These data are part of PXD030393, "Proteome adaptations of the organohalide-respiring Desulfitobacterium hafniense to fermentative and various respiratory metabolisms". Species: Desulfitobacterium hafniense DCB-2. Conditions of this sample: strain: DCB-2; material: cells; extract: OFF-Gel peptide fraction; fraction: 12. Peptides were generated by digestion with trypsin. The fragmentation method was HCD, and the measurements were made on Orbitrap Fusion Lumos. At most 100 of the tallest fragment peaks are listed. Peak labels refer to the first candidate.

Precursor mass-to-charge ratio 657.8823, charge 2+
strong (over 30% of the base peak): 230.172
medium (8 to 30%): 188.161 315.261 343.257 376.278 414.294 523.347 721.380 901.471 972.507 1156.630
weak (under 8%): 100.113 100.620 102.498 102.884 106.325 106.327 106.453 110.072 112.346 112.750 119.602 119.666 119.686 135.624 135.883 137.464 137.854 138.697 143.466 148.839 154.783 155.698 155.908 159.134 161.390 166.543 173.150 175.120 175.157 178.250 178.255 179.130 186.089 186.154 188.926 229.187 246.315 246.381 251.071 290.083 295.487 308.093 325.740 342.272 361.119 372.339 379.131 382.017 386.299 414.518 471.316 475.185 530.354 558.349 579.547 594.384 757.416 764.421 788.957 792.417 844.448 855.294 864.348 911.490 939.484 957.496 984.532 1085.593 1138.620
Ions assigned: y1 (376.278), y2 (523.347), y3 (594.384), y4 (757.416), y5 (844.448), y6 (901.471), y7 (972.507), b1 (343.257), b2 (414.294), b3 (471.316), b4 (558.349), b5 (721.380), b6 (792.417), b7 (939.484), a1 (315.261), a2 (386.299), a4 (530.354), a6 (764.421), a7 (911.490), int(GSM(diox)-18) (290.083), int(GSM(diox)) (308.093), int(AGSM(diox)) (379.131), intact tag (230.172)
Top hit: (tmt)-IAGSM(diox)AFK(tmt) [90%]
Modifications: a TMT 6/10/11-plex tag on the N-terminus, dioxidation on M5 and a TMT 6/10/11-plex tag on K8
Error: +6.2 ppm
Explained intensity: 66%
Bonds covered: 7 of 7
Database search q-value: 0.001
Species: Desulfitobacterium hafniense
Order not shown by the fragments: none